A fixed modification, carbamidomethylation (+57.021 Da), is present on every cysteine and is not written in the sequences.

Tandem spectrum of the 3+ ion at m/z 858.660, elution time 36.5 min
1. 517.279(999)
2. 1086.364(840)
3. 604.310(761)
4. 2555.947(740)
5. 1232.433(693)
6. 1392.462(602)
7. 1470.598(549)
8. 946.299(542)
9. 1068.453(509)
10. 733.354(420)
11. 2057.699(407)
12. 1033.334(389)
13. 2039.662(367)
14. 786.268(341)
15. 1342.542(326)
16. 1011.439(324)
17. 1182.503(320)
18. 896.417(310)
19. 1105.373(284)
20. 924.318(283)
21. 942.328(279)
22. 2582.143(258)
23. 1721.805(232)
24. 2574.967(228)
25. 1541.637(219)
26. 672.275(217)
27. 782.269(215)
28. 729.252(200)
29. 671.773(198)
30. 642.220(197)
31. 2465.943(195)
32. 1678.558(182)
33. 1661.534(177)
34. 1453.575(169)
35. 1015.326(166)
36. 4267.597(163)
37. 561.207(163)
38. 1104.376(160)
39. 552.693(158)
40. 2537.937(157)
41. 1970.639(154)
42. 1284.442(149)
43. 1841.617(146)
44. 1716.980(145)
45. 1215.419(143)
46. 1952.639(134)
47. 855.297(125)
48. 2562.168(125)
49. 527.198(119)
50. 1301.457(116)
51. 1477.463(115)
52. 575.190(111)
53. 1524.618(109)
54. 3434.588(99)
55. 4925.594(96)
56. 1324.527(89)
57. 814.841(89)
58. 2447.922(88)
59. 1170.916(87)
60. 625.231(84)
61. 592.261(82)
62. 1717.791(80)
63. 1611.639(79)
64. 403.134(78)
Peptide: HEEMDSGCSAQCNGDYESPWSK, 99%
Modified residues: only the fixed ones
Chemical formula: C103H148N30O42S3
Theoretical neutral mass: 2572.9530 Da
Share of listed intensity explained: 66%
Neutral mass: 2572.958 Da
Order taken from the database: H1-M4, N13-G14, P19-W20, S21-K22
Peak annotations:
y_4: 517.279
b_4: 527.198
b_10^2+: 552.693
y_5: 604.310
b_5: 642.220
y_11^2+: 671.773
y_11^2+ iso1: 672.275
b_6: 729.252
y_6: 733.354
b_14^2+: 782.269
b_7: 786.268
y_14^2+: 814.841
y_7: 896.417
b_8: 946.299
y_8: 1011.439
b_9-H2O: 1015.326
b_9: 1033.334
b_10-H2O: 1086.364
b_10: 1104.376
b_20^2+: 1170.916
y_10: 1182.503
b_11: 1232.433
y_11-H2O: 1324.527
y_11: 1342.542
b_12: 1392.462
y_12-NH3: 1453.575
y_12: 1470.598
y_13-NH3: 1524.618
y_13: 1541.637
y_14-NH3: 1611.639
b_15-NH3: 1661.534
b_15: 1678.558
b_16: 1841.617
b_17-H2O: 1952.639
b_18: 2057.699

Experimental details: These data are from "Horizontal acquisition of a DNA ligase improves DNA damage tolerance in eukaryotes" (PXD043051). Origin (species): Adineta vaga. Proteolysis was carried out with trypsin. The peptides were measured on timsTOF Pro.